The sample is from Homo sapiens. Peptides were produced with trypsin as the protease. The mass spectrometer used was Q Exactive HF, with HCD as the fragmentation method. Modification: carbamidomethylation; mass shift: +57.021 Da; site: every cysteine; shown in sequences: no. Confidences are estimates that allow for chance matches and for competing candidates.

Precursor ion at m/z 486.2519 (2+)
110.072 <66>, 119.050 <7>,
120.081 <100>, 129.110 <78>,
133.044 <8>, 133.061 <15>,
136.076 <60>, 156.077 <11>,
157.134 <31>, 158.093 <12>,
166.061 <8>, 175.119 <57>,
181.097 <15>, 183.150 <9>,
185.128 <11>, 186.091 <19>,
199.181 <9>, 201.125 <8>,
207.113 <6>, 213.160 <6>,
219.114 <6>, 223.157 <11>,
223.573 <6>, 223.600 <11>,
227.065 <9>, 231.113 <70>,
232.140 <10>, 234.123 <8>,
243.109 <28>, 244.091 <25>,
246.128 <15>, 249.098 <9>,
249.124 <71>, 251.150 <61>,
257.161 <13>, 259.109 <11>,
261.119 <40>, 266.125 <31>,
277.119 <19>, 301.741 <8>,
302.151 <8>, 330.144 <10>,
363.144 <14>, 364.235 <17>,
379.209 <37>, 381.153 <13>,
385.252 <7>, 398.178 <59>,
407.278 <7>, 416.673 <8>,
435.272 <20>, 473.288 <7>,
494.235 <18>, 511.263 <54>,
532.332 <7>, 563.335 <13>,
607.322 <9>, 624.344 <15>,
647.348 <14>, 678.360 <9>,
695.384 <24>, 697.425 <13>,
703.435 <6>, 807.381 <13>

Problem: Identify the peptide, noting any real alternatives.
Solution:
1. EFAILHQN | high

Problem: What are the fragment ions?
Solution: y1 (133.061), y2 (261.119), y3 (398.178), y4 (511.263), y5 (624.344), y6 (695.384), b2 (277.119), y2-H2O (243.109), y2-NH3 (244.091), y3-NH3 (381.153), y4-NH3 (494.235), y5-NH3 (607.322), y6-NH3 (678.360), b2-H2O (259.109), b3-H2O (330.144), a2 (249.124), internal-ILH (364.235), internal-LHQ (379.209), internal-AILH (435.272), imm. H (110.072), imm. F (120.081)

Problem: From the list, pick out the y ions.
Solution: y1, y2, y3, y4, y5 and y6.

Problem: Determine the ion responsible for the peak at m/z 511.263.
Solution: m/z 511.263 represents y4, namely the last 4 residues (LHQN), charge 1+.

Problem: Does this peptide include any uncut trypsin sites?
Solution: No missed cleavages.

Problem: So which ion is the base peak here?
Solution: The identity of the m/z 120.081 peak is imm. F: the immonium ion of phenylalanine.